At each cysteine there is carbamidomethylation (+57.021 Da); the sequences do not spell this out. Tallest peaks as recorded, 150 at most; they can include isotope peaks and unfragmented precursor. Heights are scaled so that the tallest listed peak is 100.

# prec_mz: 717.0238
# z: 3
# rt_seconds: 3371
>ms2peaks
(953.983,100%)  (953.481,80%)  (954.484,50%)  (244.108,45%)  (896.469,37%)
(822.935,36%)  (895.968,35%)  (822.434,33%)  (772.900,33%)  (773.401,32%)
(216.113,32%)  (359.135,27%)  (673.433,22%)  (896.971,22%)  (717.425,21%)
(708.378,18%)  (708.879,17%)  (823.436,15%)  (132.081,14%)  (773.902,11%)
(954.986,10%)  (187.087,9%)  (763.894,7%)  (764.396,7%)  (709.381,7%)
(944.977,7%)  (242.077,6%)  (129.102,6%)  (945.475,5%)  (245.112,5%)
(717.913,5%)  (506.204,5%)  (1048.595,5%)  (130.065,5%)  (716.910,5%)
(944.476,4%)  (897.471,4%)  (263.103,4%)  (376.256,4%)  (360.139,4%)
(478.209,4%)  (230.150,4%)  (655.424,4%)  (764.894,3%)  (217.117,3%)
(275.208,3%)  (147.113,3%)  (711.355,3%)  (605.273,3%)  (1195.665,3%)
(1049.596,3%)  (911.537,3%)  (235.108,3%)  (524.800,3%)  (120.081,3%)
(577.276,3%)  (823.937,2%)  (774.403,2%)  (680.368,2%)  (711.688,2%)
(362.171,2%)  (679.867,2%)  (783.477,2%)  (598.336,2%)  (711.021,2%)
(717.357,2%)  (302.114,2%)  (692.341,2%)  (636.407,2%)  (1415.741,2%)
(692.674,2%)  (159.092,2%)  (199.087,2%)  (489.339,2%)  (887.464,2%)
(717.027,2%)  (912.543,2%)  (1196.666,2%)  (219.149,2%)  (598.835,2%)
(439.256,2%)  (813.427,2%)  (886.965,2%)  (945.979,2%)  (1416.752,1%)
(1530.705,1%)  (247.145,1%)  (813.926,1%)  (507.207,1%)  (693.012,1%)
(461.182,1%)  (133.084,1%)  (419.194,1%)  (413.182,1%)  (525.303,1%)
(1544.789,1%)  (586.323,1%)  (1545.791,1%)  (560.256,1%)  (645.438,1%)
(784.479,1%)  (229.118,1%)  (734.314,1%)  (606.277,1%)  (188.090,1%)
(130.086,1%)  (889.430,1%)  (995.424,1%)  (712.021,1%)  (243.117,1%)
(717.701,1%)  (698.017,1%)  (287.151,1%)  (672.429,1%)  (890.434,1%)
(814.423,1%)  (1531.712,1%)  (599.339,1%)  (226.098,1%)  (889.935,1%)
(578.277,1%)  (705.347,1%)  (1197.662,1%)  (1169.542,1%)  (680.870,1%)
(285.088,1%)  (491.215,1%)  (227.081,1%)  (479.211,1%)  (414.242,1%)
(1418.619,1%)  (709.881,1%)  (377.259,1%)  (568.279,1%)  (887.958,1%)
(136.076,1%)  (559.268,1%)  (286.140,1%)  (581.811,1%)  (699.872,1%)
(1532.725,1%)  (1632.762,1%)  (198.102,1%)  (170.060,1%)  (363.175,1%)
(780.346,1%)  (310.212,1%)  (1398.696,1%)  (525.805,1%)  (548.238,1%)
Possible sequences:
- GWDFVEGYFHQFFLTKK: almost certain, 99%
Modifications: none
Formula: C107H141N23O25
Theoretical neutral mass: 2148.0469 Da
Precursor error: +1.2 ppm
Order not shown by the fragments: none
Ion assignments: imm. F at 120.081 | y1-H2O+ at 129.102 | y1-NH3+ at 130.086 | imm. Y at 136.076 | y1+ at 147.113 | imm. W at 159.092 | a2+ at 216.113 | a2+ isotope at 217.117 | int(FV-CO) at 219.149 | b2-H2O+ at 226.098 | int(VE) at 229.118 | int(TK) at 230.150 | int(DF-CO) at 235.108 | b2+ at 244.108 | b2+ isotope at 245.112 | int(FV) at 247.145 | int(DF) at 263.103 | y2+ at 275.208 | int(VEG) at 286.140 | int(WD) at 302.114 | b3+ at 359.135 | b3+ isotope at 360.139 | int(DFV) at 362.171 | int(DFV) isotope at 363.175 | y3+ at 376.256 | y3+ isotope at 377.259 | a4+ at 478.209 | a4+ isotope at 479.211 | y4+ at 489.339 | int(DFVE) at 491.215 | b4+ at 506.204 | b4+ isotope at 507.207 | y8++ at 524.800 | y8++ isotope at 525.303 | y8++ 2nd isotope at 525.805 | a5+ at 577.276 | a5+ isotope at 578.277 | y9++ at 598.336 | y9++ isotope at 598.835 | y9++ 2nd isotope at 599.339 | b5+ at 605.273 | b5+ isotope at 606.277 | y5+ at 636.407 | y10++ at 679.867 | y10++ isotope at 680.368 | y10++ 2nd isotope at 680.870 | y16+++ at 698.017 | y11-NH3++ at 699.872 | y11++ at 708.378 | y11++ isotope at 708.879 | y11++ 2nd isotope at 709.381 | y11++ 3rd isotope at 709.881 | parent-H2O+++ at 711.021 | parent-NH3+++ at 711.355 | parent-NH3+++ isotope at 711.688 | parent-NH3+++ 2nd isotope at 712.021 | parent+++ at 717.027 | parent+++ isotope at 717.357 | b6+ at 734.314 | y12-H2O++ at 763.894 | y12-H2O++ isotope at 764.396 | y12-H2O++ 2nd isotope at 764.894 | y12++ at 772.900 | y12++ isotope at 773.401 | y12++ 2nd isotope at 773.902 | y12++ 3rd isotope at 774.403 | y6+ at 783.477 | y6+ isotope at 784.479 | y13-H2O++ at 813.427 | y13-H2O++ isotope at 813.926 | y13-H2O++ 2nd isotope at 814.423 | y13++ at 822.434 | y13++ isotope at 822.935 | y13++ 2nd isotope at 823.436 | y13++ 3rd isotope at 823.937 | y14-H2O++ at 886.965 | y14-H2O++ isotope at 887.464 | y14++ at 895.968 | y14++ isotope at 896.469 | y14++ 2nd isotope at 896.971 | y14++ 3rd isotope at 897.471 | y7+ at 911.537 | y7+ isotope at 912.543 | y15-H2O++ at 944.476 | y15-NH3++ at 944.977 | y15-NH3++ isotope at 945.475 | y15-NH3++ 2nd isotope at 945.979 | y15++ at 953.481 | y15++ isotope at 953.983 | y15++ 2nd isotope at 954.484 | y15++ 3rd isotope at 954.986 | y8+ at 1048.595 | y8+ isotope at 1049.596 | y9+ at 1195.665 | y9+ isotope at 1196.666 | y9+ 2nd isotope at 1197.662 | y11+ at 1415.741 | y11+ isotope at 1416.752 | y12+ at 1544.789 | y12+ isotope at 1545.791

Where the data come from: Experimental condition: run type: standard. Peptides were fragmented with HCD. Source: synthetic peptides.